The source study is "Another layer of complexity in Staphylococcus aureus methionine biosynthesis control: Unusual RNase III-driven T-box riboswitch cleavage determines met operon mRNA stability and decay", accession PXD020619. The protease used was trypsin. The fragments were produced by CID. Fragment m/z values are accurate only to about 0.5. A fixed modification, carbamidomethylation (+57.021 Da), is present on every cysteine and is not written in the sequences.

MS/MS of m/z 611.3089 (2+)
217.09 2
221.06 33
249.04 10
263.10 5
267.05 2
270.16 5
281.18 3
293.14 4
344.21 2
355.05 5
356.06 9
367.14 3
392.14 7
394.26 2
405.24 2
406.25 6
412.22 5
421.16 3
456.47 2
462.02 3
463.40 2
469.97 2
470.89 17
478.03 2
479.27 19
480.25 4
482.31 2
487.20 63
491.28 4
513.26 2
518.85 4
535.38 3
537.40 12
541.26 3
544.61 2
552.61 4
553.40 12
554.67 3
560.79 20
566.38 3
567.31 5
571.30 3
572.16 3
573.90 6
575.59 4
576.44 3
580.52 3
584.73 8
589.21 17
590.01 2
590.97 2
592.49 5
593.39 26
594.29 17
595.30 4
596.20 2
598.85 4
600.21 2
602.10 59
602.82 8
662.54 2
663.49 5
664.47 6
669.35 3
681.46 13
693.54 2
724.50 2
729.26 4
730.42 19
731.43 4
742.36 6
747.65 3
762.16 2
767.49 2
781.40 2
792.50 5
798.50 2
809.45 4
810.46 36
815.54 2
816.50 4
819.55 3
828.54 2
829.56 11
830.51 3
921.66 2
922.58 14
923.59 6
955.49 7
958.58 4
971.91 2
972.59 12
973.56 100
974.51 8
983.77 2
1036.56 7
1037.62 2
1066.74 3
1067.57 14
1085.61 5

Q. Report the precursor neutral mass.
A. That works out to 1220.603 Da: (m/z − 1.00728) × 2.

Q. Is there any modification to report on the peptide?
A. Yes (a heavy SILAC label on K7 and a heavy SILAC label on K9).

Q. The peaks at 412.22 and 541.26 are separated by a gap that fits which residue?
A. The step is 129.04; glutamate (E) has residue mass 129.04 and matches it.

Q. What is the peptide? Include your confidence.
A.
#1 TFYEQFK[Label:13C(6)15N(2)]DK[Label:13C(6)15N(2)] (99%)

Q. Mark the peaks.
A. 221.06 [a2], 249.04 [b2], 270.16 [y2], 394.26 [b3-H2O], 412.22 [b3], 487.20 [y7(2+)], 535.38 [y4-H2O], 541.26 [b4], 553.40 [y4], 560.79 [y8(2+)], 602.10 [precursor-H2O(2+)], 663.49 [y5-H2O], 664.47 [y5-NH3], 669.35 [b5], 681.46 [y5], 792.50 [y6-H2O], 798.50 [b6-H2O], 810.46 [y6], 816.50 [b6], 973.56 [y7], 974.51 [y7 iso1], 1067.57 [b8]

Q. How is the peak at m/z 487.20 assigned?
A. m/z 487.20 = y7(2+); the last 7 residues (YEQFKDK), charge 2+.

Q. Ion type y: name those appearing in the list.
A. y2, y4, y5, y6, y7 and y8.